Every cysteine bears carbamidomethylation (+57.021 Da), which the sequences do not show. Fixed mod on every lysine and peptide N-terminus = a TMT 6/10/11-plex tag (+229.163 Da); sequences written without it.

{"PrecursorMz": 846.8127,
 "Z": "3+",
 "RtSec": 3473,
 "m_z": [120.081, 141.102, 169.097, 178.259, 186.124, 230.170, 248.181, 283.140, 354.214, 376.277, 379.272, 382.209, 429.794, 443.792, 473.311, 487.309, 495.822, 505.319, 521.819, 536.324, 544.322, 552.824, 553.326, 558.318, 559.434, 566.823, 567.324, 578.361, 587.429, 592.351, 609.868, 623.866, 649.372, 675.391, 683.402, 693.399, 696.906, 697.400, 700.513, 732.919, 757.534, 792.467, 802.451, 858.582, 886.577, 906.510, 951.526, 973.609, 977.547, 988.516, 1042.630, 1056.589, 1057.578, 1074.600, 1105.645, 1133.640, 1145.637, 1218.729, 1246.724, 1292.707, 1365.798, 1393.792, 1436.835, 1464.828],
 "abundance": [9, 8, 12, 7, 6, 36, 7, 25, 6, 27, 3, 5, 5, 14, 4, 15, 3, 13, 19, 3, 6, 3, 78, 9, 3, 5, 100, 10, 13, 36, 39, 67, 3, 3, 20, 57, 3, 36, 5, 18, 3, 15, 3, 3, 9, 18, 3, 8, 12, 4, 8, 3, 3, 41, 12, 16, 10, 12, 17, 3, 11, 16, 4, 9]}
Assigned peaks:
120.081 → imm. F
141.102 → AP-CO internal
169.097 → AP internal
230.170 → intact tag
283.140 → PAN internal
376.277 → y1
379.272 → b3++
382.209 → PANV internal
443.792 → b4++
487.309 → b5++
505.319 → y2
558.318 → b6-H2O++
559.434 → a1
567.324 → b6++
587.429 → b1
592.351 → y3
623.866 → b7++
675.391 → y4-H2O
693.399 → y4
697.400 → b8++
700.513 → b2
732.919 → b9++
757.534 → b3
792.467 → y5
858.582 → a4
886.577 → b4
906.510 → y6
973.609 → b5
977.547 → y7
1056.589 → y8-H2O
1057.578 → y8-NH3
1074.600 → y8
1105.645 → a6
1133.640 → b6
1145.637 → y9
1218.729 → a7
1246.724 → b7
1292.707 → y10
1365.798 → a8
1393.792 → b8
1436.835 → a9
1464.828 → b9
Suggested sequence: KLGESCLFAPANVTSEK (secure)
Elemental formula: C104[13C]12H191N24[15N]3O33S | Theoretical neutral mass: 2537.4132 Da | Matched intensity: 75% | Bonds covered: 16 of 16 | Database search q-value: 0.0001 | Protein match: 3-hydroxyacyl-CoA dehydrogenase type-2 (Hsd17b10, G3H7U0) | Organism: Cricetulus griseus | Precursor neutral mass: 2537.416 Da | Residues whose order the peaks leave open: none

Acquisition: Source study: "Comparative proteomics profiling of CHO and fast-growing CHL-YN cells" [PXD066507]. The sample was obtained from Cricetulus griseus. Recorded for this sample: tmt channels: CHO-K1-IgG cells, CHL-YN-IgG cells, lung tissue (triplicates); fraction: 24. Peptides were generated by digestion with trypsin. Tandem mass spectra were obtained on Orbitrap Fusion Lumos by means of HCD fragmentation.